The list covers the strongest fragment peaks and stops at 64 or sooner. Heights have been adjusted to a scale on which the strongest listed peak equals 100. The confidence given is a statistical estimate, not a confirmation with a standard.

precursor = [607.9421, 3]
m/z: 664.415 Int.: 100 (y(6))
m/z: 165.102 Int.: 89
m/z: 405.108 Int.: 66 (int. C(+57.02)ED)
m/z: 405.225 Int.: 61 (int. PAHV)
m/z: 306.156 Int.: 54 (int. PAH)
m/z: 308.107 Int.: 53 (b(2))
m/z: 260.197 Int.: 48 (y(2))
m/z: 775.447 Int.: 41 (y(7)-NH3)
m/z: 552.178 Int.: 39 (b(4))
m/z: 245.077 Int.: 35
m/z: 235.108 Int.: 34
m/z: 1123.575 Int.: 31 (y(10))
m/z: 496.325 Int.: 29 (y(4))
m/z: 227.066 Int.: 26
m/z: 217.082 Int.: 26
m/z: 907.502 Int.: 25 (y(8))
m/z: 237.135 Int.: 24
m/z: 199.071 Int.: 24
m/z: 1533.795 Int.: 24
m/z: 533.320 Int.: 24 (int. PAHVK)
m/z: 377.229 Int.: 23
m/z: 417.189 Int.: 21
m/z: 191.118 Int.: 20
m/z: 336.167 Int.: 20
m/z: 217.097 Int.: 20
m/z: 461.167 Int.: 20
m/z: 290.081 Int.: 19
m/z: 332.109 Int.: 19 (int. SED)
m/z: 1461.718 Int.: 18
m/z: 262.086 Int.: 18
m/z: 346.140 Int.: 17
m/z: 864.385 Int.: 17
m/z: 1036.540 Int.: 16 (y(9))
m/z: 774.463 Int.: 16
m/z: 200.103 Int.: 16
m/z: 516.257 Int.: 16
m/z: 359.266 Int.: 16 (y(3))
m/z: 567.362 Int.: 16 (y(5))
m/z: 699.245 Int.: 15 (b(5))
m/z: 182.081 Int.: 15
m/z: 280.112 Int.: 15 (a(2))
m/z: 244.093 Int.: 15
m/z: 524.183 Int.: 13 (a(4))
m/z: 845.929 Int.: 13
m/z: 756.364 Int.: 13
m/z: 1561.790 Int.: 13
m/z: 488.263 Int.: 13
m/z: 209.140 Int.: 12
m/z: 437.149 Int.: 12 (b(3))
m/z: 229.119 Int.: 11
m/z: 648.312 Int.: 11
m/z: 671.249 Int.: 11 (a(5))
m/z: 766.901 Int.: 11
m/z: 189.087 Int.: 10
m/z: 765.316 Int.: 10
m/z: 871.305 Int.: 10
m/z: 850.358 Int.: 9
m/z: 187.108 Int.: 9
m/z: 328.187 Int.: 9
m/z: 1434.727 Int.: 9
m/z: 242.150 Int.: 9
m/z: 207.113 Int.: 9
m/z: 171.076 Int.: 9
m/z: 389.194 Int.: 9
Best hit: FC(+57.02)EDFSEDQPAHVKL (confident)
Mods: carbamidomethylation on C2 | Elemental formula: C80H116N20O27S | Calculated monoisotopic mass: 1820.8039 Da | Bonds covered: 11 of 14 | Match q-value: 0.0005 | Organism: Caenorhabditis elegans | Neutral mass: 1820.804 Da

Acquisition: The sample was taken from Caenorhabditis elegans. Conditions of this sample: strain: syp-4::ha(ie29); gfp::cosa-1(meIs8); genotype: HA-tagged SYP-4, GFP-tagged COSA-1; material: meiotic nuclei from germline; time: young adult (48 hours after L1); medium: peptone-enriched nematode growth medium with E. coli OP50; treatment: bait: anti-HA antibody (SYP-4::HA); extract: anti-HA immunoprecipitation, in-gel digestion. Protease used: chymotrypsin.